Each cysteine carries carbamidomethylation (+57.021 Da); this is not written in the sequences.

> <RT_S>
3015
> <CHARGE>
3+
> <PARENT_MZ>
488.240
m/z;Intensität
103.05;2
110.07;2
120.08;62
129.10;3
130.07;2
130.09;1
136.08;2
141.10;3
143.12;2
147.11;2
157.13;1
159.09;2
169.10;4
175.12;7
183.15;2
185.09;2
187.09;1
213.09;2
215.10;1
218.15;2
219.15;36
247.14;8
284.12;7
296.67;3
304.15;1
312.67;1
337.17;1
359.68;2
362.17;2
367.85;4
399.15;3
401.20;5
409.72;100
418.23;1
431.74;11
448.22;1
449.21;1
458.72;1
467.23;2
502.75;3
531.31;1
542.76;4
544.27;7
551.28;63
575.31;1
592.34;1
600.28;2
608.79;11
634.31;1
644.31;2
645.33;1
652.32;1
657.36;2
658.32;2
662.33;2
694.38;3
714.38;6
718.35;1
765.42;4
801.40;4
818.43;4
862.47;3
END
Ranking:
1) FVDPADPENFRR	high
Molecular formula: C65H95N19O20
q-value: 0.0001
Neutral mass: 1461.698 Da
Residues whose order the peaks leave open: P7-E8, N9-R11
Ion assignments: 175.12 (y1), 296.67 (y4(2+)), 818.43 (y6), 409.72 (y6(2+)), 467.23 (y7(2+)), 502.75 (y8(2+)), 551.28 (y9(2+)), 367.85 (y9(3+)), 608.79 (y10(2+)), 658.32 (y11(2+)), 247.14 (b2), 362.17 (b3), 575.31 (y4-17), 801.40 (y6-17), 401.20 (y6-17(2+)), 458.72 (y7-17(2+)), 542.76 (y9-17(2+)), 600.28 (y10-17(2+)), 219.15 (a2), 141.10 (internal-PA-28), 169.10 (internal-PA), 185.09 (internal-DP-28), 213.09 (internal-DP), 215.10 (internal-VD), 284.12 (internal-DPA), 399.15 (internal-DPAD), 644.31 (internal-PENFR), 120.08 (imm(F))
Apparently also in the isolation window: QIHSWVGLGPNEK (3+, m/z 488.92): 147.11 (y1), 544.27 (y5), 652.32 (b5), 657.36 (y6), 714.38 (y7)

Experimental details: The sample was taken from Methylocystis hydrogenophila. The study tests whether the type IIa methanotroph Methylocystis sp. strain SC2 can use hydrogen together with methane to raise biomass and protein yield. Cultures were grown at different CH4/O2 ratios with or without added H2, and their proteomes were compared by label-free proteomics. Recorded for this sample: strain: SC2; material: cells. The proteins underwent trypsin digestion. What were the spectra measured on? Q Exactive.